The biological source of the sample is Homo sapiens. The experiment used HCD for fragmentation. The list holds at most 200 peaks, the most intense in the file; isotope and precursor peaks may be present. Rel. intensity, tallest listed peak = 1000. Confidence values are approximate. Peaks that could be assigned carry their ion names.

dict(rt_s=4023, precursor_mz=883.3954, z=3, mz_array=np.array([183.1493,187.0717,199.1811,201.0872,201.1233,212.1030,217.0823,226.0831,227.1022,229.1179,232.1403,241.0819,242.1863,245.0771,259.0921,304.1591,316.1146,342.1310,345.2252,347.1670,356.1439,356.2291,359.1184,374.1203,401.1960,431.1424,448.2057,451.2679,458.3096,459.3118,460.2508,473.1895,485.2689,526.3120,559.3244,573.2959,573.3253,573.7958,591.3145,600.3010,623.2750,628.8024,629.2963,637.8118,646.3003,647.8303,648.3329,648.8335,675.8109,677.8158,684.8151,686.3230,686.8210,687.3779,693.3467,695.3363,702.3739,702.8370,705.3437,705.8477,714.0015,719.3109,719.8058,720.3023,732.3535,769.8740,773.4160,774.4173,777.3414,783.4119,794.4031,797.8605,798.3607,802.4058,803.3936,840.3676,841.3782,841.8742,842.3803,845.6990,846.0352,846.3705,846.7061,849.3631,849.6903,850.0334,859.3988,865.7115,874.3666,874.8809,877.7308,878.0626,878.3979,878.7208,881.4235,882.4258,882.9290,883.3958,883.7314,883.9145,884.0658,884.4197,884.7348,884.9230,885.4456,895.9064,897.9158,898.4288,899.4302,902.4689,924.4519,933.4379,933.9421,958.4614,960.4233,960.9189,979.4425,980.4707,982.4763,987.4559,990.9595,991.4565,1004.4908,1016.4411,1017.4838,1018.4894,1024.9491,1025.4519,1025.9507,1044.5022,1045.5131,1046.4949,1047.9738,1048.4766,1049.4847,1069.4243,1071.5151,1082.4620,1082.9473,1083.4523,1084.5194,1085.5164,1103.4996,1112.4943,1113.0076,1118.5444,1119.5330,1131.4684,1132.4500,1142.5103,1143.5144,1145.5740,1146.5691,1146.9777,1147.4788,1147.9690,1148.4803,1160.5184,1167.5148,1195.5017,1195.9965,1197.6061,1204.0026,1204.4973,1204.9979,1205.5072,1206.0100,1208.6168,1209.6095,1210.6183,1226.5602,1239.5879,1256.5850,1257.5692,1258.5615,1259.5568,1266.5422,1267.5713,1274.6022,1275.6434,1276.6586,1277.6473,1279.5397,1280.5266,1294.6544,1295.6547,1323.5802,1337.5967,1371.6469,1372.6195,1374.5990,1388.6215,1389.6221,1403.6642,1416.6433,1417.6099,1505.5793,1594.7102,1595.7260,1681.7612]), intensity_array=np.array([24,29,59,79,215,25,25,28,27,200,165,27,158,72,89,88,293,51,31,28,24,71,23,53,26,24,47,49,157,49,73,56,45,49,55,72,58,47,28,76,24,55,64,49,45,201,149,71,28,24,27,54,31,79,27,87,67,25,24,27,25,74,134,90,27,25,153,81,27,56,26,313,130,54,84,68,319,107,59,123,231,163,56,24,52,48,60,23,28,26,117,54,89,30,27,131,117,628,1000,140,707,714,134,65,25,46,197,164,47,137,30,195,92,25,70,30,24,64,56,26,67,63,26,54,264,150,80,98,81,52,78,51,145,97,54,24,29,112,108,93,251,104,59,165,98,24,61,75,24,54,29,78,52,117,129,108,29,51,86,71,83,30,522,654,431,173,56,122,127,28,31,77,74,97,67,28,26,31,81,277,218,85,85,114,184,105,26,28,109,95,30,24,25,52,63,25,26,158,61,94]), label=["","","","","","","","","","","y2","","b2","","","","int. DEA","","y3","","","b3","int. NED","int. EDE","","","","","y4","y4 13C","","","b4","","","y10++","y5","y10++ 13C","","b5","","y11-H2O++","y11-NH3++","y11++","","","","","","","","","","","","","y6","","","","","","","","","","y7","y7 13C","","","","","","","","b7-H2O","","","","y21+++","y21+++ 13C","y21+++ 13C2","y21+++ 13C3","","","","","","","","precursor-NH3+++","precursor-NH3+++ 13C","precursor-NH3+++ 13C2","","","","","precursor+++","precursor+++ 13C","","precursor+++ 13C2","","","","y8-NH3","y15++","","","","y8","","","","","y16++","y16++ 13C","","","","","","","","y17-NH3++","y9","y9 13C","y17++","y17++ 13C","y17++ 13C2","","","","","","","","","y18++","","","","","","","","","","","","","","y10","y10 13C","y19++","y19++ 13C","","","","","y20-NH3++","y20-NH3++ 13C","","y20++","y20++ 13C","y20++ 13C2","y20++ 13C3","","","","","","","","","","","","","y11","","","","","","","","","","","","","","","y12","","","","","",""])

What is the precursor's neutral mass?
The expression (m/z − 1.00728) × 3 evaluates to 2647.164 Da.

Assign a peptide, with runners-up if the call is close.
  LKNEDEEEEEEEKDEAEDLLGR, 99%